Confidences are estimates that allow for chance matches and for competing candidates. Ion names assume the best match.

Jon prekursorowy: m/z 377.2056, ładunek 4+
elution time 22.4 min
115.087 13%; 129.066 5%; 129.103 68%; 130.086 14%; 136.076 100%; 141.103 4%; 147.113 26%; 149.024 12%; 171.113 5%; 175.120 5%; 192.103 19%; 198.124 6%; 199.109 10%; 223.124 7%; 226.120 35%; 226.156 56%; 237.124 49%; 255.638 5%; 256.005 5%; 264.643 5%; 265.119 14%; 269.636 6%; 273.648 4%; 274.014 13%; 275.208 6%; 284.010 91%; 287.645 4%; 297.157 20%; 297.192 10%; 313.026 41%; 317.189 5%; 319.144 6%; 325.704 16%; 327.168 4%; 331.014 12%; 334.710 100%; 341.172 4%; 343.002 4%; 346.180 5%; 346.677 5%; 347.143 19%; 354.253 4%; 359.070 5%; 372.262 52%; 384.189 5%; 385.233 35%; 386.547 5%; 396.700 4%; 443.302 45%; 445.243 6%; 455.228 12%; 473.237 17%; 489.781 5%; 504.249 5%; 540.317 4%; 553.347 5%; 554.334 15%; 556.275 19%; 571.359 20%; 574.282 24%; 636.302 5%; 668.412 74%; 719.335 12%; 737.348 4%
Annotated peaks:
147.113	y1
275.208	y2
372.262	y3
443.302	y4
571.359	y5
668.412	y6
334.710	y6^2
385.233	y7^2
473.237	b5
237.124	b5^2
574.282	b6
287.645	b6^2
737.348	b7
129.103	y1-H2O
130.086	y1-NH3
354.253	y3-H2O
554.334	y5-NH3
327.168	b3-H2O
384.189	b4-H2O
455.228	b5-H2O
556.275	b6-H2O
719.335	b7-H2O
445.243	a5
129.066	internal GA
171.113	internal TP-CO
198.124	internal PQ-CO
199.109	internal TP
226.120	internal PQ
226.156	internal PK
265.119	internal TY
297.157	internal PQA
297.192	internal APK
136.076	immonium Y
Interpretation: TDKGATYTPQAPKK (secure, 99%)
Mods: none; Chemical formula: C66H108N18O22; Calculated monoisotopic mass: 1504.7886 Da; Precursor mass error: +3.1 ppm; Share of listed intensity explained: 72%; Source protein: Pleckstrin homology domain-containing family O member 1 (PLEKHO1, Q53GL0); Protein positions: 247-260; Protein's organism: Homo sapiens; Observed mass: 1504.793 Da; Stretches of unproven order: T1-A5

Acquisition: Sample species: Homo sapiens. Proteins were digested with trypsin. The data were collected using HCD fragmentation.